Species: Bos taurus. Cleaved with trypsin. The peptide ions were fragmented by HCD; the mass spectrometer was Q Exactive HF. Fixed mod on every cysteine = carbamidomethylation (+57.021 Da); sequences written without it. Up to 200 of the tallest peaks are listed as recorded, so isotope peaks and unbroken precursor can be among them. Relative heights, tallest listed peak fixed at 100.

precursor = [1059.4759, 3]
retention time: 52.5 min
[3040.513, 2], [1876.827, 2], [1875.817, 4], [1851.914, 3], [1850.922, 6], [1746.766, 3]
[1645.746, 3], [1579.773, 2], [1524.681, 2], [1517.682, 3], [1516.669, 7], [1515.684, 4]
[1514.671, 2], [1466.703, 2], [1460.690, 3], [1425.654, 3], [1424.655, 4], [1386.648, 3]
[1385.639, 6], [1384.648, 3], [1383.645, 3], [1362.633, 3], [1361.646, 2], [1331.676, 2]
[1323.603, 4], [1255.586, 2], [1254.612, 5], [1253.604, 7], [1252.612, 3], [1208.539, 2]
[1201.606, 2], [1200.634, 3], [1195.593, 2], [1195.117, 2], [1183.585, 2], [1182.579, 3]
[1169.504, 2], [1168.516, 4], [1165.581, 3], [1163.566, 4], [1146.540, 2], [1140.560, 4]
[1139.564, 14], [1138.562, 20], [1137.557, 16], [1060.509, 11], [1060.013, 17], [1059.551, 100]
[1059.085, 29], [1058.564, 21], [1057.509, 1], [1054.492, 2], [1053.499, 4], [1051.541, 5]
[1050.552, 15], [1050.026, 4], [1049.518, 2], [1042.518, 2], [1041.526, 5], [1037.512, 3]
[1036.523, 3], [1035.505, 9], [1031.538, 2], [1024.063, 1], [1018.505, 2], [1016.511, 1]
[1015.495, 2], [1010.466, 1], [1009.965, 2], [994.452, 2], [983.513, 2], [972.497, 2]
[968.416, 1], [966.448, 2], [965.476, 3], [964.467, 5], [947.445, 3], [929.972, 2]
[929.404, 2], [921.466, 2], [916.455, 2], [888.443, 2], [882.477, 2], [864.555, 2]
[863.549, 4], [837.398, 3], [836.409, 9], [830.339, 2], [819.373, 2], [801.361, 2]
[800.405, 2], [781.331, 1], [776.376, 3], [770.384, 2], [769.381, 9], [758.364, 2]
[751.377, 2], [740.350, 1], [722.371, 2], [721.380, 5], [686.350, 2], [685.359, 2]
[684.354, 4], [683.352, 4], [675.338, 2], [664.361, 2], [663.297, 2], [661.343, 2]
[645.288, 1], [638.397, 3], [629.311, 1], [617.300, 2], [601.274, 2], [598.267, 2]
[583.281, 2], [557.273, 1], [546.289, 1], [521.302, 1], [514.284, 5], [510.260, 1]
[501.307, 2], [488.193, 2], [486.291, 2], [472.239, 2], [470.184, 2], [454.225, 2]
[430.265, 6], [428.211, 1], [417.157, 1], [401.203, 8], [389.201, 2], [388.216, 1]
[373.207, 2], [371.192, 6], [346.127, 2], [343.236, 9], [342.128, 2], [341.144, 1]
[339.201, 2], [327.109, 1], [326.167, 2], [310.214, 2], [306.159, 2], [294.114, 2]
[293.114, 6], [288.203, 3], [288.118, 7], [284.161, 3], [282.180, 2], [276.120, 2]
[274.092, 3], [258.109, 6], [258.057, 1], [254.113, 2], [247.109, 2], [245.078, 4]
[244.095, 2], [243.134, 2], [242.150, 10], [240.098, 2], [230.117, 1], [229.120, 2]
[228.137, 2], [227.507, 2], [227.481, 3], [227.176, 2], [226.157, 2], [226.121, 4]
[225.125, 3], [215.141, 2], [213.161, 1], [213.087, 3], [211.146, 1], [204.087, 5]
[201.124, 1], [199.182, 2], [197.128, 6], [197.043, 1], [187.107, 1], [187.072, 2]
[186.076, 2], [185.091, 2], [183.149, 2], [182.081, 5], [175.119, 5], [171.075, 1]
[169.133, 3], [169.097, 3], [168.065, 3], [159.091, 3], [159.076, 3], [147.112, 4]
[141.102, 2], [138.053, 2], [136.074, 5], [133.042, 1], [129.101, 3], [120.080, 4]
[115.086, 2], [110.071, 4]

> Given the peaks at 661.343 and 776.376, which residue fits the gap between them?
For a gap of 115.033, the match is aspartate (D), with residue mass 115.027.

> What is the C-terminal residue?
Lysine (K)

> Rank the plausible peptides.
1. TGELIFDPVSASDTGDFTCQAQN[+0.9840]GYASPVK | confident, 99%

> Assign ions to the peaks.
120.080: imm. F; 129.101: y(1)-18; 133.042: imm. C(cam); 136.074: imm. Y; 147.112: y(1); 159.076: b(2); 242.150: y(5)-18(2+); 284.161: internal PVS; 288.118: b(3); 343.236: y(3); 373.207: a(4); 401.203: b(4); 430.265: y(4); 486.291: a(5); 488.193: internal CQAQ; 501.307: y(5); 514.284: b(5); 661.343: b(6); 664.361: y(6); 721.380: y(7); 758.364: b(7)-18; 776.376: b(7); 819.373: y(8)-17; 836.409: y(8); 947.445: y(9)-17; 964.467: y(9); 965.476: y(9) 13C; 972.497: b(9); 1035.505: y(10); 1041.526: b(10)-18; 1146.540: y(11)-17; 1163.566: y(11); 1323.603: y(12); 1424.655: y(13); 1425.654: y(13) 13C

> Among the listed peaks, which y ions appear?
y1, y3, y4, y5, y6, y7, y8, y9, y10, y11, y12 and y13.